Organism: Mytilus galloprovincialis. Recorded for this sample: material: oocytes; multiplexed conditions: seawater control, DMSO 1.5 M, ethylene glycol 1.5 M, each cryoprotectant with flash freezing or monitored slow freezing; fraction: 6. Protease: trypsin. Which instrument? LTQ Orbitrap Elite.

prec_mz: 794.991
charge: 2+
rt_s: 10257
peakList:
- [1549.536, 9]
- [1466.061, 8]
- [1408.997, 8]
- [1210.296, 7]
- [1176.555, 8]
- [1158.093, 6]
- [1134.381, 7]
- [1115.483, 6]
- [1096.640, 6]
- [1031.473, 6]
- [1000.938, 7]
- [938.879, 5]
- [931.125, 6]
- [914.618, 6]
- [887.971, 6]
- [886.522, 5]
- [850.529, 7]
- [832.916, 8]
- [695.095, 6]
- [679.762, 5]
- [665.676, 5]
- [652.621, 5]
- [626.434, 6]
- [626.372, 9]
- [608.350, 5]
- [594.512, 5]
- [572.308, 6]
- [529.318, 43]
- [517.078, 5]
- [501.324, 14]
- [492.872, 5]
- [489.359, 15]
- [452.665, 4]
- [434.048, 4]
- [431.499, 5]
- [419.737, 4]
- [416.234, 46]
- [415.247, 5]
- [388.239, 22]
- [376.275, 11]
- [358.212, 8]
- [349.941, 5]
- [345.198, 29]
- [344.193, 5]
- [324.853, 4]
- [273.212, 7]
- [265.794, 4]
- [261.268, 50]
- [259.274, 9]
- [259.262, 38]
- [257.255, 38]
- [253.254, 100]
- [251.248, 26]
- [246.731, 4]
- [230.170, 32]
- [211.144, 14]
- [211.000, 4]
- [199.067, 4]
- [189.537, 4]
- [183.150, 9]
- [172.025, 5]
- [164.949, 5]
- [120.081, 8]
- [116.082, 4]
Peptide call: [TMT6plex]-DALPLFVDLK[TMT6plex] (near certain, 99%)
Mods: a TMT 6/10/11-plex tag on the N-terminus and a TMT 6/10/11-plex tag on K10
Intensity explained: 33%
Fragment matches:
immonium F 120.081
tag ion 230.170
b1 345.198
int(PLF) 358.212
y1 376.275
a2 388.239
b2 416.234
y2 489.359
a3 501.324
b3 529.318
int(PLFVD) 572.308
b4 626.372
y5 850.529
b6 886.522